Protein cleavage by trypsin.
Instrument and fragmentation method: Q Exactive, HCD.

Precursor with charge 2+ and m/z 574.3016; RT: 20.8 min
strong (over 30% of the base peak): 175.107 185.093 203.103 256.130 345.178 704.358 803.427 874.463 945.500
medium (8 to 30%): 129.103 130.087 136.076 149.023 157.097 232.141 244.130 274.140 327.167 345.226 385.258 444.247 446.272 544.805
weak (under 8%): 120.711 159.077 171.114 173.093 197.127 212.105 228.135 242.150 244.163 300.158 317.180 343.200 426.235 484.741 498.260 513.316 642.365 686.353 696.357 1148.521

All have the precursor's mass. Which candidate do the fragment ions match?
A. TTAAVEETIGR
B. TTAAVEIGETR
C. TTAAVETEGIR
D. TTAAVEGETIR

A. The b and y ion matches total 11 for A, 8 for B, 9 for C and 8 for D.

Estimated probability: 0.99
Fragment matches: [(171.11, "int. AV"), (173.09, "int. TA"), (175.11, "a2"), (185.09, "b2-H2O"), (203.10, "b2"), (232.14, "y2"), (242.15, "int. AAV"), (244.13, "int. TAA"), (256.13, "b3-H2O"), (274.14, "b3"), (300.16, "int. AVE"), (317.18, "a4"), (327.17, "b4-H2O"), (343.20, "int. TAAV"), (345.18, "b4"), (345.23, "y3"), (426.24, "b5-H2O"), (444.25, "b5"), (446.27, "y4"), (686.35, "y6-H2O"), (704.36, "y6"), (803.43, "y7"), (874.46, "y8"), (945.50, "y9")]